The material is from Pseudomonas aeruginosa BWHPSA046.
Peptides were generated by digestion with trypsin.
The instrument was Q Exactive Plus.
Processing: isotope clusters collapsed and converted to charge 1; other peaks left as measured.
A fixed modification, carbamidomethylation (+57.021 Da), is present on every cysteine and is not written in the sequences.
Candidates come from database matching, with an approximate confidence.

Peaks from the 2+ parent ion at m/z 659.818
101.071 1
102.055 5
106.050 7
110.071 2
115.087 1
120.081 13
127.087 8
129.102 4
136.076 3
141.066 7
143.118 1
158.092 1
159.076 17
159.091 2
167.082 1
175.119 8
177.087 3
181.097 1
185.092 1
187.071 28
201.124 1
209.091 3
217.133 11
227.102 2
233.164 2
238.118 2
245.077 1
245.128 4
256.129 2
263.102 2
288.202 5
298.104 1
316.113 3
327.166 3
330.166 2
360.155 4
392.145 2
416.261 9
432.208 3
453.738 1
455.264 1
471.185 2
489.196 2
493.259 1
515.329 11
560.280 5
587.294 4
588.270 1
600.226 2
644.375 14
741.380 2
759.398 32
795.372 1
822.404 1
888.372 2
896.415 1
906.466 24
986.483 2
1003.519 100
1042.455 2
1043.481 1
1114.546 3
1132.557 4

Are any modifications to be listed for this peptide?
Nope.

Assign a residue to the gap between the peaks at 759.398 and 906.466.
A difference of 147.068 is observed; it matches phenylalanine (F), residue mass 147.068.

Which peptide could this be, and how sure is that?
GEEPFDEVQLR
Posterior probability: 0.99
Other contenders: -

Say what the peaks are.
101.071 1 immonium Q
102.055 5 immonium E
106.050 7 unknown
110.071 2 unknown
115.087 1 unknown
120.081 13 immonium F
127.087 8 unknown
129.102 4 unknown
136.076 3 unknown
141.066 7 unknown
143.118 1 unknown
158.092 1 y1-NH3
159.076 17 a2
159.091 2 unknown
167.082 1 unknown
175.119 8 y1
177.087 3 unknown
181.097 1 unknown
185.092 1 unknown
187.071 28 b2
201.124 1 unknown
209.091 3 internal EP-H2O
217.133 11 internal PF-CO
227.102 2 internal EP
233.164 2 unknown
238.118 2 unknown
245.077 1 internal DE
245.128 4 internal PF
256.129 2 unknown
263.102 2 internal FD
288.202 5 y2
298.104 1 b3-H2O
316.113 3 b3
327.166 3 unknown
330.166 2 unknown
360.155 4 internal PFD
392.145 2 internal FDE
416.261 9 y3
432.208 3 unknown
453.738 1 y7^2
455.264 1 unknown
471.185 2 unknown
489.196 2 internal EPFD
493.259 1 y8-H2O^2
515.329 11 y4
560.280 5 unknown
587.294 4 unknown
588.270 1 unknown
600.226 2 unknown
644.375 14 y5
741.380 2 unknown
759.398 32 y6
795.372 1 unknown
822.404 1 unknown
888.372 2 unknown
896.415 1 unknown
906.466 24 y7
986.483 2 y8-NH3
1003.519 100 y8
1042.455 2 unknown
1043.481 1 unknown
1114.546 3 y9-H2O
1132.557 4 y9

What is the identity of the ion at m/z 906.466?
At m/z 906.466: y7, corresponding to the last 7 residues (FDEVQLR), charge 1+.